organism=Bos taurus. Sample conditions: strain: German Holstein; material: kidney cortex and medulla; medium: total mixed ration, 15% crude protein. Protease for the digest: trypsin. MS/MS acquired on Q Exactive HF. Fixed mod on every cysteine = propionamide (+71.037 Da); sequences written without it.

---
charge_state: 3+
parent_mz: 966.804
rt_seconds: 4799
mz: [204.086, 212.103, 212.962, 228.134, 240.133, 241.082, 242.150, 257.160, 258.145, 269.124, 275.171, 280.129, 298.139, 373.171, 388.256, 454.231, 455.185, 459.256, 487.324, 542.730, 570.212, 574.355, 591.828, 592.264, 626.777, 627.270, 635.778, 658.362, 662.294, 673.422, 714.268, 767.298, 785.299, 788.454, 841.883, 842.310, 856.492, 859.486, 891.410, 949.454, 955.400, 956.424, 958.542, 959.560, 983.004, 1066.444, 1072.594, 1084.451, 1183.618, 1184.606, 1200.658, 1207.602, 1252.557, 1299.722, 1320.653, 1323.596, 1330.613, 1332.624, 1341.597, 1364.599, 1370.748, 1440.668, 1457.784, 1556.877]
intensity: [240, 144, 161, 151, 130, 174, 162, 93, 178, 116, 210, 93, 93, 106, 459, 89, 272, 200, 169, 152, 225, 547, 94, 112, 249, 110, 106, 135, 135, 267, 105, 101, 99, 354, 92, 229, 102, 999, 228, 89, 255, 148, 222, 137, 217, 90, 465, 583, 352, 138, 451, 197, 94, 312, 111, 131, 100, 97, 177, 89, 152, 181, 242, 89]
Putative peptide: [Acetyl]-SEPGGGGEDGSAGLEVSAVQNVADVSVLQK
Confidence: very high, 99%
Also possible: none found
PTMs: acetylation on the N-terminus
Bonds covered: 15 of 29
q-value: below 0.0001
From protein: Cytoplasmic dynein 1 heavy chain 1 (DYNC1H1, E1BDX8)
Protein positions: 2-31
Taxon: Bos taurus
Neutral mass: 2897.390 Da
Annotated peaks: 212.103 = internal PGG, 228.134 = internal VQ, 241.082 = b2-H2O, 242.150 = internal LQ, 257.160 = y2-H2O, 258.145 = y2-NH3, 269.124 = internal PGGG, 275.171 = y2, 373.171 = internal ADVS, 388.256 = y3, 455.185 = internal PGGGGE, 487.324 = y4, 574.355 = y5, 591.828 = y11-H2O 2+, 673.422 = y6, 788.454 = y7, 859.486 = y8, 958.542 = y9, 1072.594 = y10, 1183.618 = y11-NH3, 1200.658 = y11, 1299.722 = y12, 1320.653 = y28 2+, 1370.748 = y13, 1457.784 = y14, 1556.877 = y15